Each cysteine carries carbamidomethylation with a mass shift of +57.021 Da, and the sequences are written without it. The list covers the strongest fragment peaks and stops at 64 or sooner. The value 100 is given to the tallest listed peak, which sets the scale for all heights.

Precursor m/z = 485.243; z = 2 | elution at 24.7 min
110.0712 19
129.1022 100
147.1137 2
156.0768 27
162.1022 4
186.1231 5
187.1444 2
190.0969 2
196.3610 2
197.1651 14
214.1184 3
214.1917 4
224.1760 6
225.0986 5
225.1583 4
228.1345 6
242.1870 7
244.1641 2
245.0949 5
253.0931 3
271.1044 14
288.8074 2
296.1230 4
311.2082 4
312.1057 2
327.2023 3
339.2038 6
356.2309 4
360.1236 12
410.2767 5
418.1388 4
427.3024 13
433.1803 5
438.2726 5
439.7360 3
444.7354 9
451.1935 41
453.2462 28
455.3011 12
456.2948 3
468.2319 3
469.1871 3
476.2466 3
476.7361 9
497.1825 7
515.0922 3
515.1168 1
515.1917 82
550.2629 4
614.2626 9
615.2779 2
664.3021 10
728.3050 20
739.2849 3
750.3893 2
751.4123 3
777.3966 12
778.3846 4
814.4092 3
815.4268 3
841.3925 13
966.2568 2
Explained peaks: 156.0768 y(1); 271.1044 y(2); 418.1388 y(3); 515.1917 y(4); 614.2626 y(5); 728.3050 y(6); 841.3925 y(7); 242.1870 b(2); 356.2309 b(3); 455.3011 b(4); 814.4092 b(7); 253.0931 y(2)-18; 451.1935 y(4)-64; 497.1825 y(4)-18; 550.2629 y(5)-64; 664.3021 y(6)-64; 224.1760 b(2)-18; 225.1583 b(2)-17; 339.2038 b(3)-17; 438.2726 b(4)-17; 214.1917 a(2); 427.3024 a(4); 453.2462 precursor-64(2+); 476.2466 precursor-18(2+); 476.7361 precursor-17(2+); 186.1231 int(NV-28); 214.1184 int(NV); 228.1345 int(LN); 245.0949 int(PM[Oxidation]); 327.2023 int(LNV); 360.1236 int(PM[Oxidation]D); 110.0712 H immonium
Possible peptides:
  KLNVPM[Oxidation]DH, 99%
Mods: oxidation on M6; Elemental formula: C41H68N12O13S; Monoisotopic mass: 968.4750 Da; Matched intensity: 65%; Backbone bonds with an ion: 7 of 7; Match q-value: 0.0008; Protein's organism: Ramazzottius varieornatus; Measured neutral mass: 968.471 Da; Termini: one end was not made by the enzyme

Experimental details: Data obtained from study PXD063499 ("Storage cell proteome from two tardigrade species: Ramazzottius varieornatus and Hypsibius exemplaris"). The study covers Ramazzottius varieornatus and Hypsibius exemplaris. Conditions of this sample: material: storage cells; treatment: starved 48 h. Proteolysis was carried out with trypsin. Fragmentation: HCD; instrument: Orbitrap Exploris 480.